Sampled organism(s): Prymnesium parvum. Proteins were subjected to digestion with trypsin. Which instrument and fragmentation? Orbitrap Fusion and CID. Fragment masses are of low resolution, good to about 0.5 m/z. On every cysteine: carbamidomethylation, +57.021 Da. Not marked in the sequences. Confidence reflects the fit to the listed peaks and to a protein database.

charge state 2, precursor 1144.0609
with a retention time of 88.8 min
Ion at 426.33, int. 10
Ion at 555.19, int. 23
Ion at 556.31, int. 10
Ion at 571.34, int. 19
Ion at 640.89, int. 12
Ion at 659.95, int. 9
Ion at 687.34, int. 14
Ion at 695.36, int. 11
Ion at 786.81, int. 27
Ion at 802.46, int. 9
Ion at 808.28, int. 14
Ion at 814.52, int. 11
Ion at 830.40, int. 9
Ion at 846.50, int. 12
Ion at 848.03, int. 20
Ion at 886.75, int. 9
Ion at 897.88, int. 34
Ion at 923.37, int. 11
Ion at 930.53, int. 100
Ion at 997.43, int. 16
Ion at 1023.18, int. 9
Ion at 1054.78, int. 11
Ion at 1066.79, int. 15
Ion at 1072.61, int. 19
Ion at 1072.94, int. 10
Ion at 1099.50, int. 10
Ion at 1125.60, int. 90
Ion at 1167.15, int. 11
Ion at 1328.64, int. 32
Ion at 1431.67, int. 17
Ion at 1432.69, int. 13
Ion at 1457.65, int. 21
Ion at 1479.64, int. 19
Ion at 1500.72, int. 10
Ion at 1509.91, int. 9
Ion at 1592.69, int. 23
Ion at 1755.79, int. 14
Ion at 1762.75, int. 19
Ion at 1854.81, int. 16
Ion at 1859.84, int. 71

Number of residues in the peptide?
Residue count: 20.

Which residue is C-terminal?
The residue is lysine (K).

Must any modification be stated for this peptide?
Nope.

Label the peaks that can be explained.
695.36  y6
808.28  y7 +I
923.37  y8 +D
1328.64  y11 +LYE
1457.65  y12 +E
1762.75  y15 +PAH
1859.84  y16 +P
930.53  y16^2+
830.40  b8
1072.61  b10 +EL
1479.64  b13 +YED
1592.69  b14 +I
1755.79  b15 +Y
1854.81  b16 +V
1099.50  y19-H2O^2+

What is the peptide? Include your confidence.
ANELPPAHELYEDIYVGQTK
Conf.: 99%
Not ruled out: nothing close

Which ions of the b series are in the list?
b8, b10, b13, b14, b15 and b16.

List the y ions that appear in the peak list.
y6, y7, y8, y11, y12, y15 and y16.